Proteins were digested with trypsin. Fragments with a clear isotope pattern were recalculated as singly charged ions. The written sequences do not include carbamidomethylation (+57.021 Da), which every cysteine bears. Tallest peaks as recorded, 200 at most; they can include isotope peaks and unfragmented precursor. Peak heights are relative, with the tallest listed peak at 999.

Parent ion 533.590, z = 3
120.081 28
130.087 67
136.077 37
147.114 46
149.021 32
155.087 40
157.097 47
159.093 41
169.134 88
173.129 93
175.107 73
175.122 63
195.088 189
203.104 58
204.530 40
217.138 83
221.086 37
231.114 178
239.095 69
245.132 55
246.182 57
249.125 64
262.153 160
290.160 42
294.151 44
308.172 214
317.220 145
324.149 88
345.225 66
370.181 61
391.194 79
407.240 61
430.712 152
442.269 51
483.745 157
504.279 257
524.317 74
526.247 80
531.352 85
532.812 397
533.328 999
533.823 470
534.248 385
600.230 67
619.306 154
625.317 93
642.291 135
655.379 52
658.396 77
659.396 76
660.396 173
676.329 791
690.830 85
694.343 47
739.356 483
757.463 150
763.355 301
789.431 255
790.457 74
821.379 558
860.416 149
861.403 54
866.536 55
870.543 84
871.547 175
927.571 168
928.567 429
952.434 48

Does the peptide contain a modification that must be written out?
No, none.

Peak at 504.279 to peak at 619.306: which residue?
Subtraction gives 115.027, which matches the residue mass of aspartate (D) (115.027).

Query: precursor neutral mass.
1597.748 Da, from (m/z − 1.00728) × 3.

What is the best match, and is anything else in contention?
TTWHVNPSGDLESR (0.99)

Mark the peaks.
{"175.122": "y1", "262.153": "y2", "391.194": "y3", "504.279": "y4", "619.306": "y5", "676.329": "y6", "763.355": "y7", "860.416": "y8", "430.712": "y8(2+)", "203.104": "b2", "526.247": "b4", "625.317": "b5", "739.356": "b6", "370.181": "b6(2+)", "175.107": "a2", "159.093": "imm. W"}

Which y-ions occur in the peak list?
y1, y2, y3, y4, y5, y6, y7 and y8.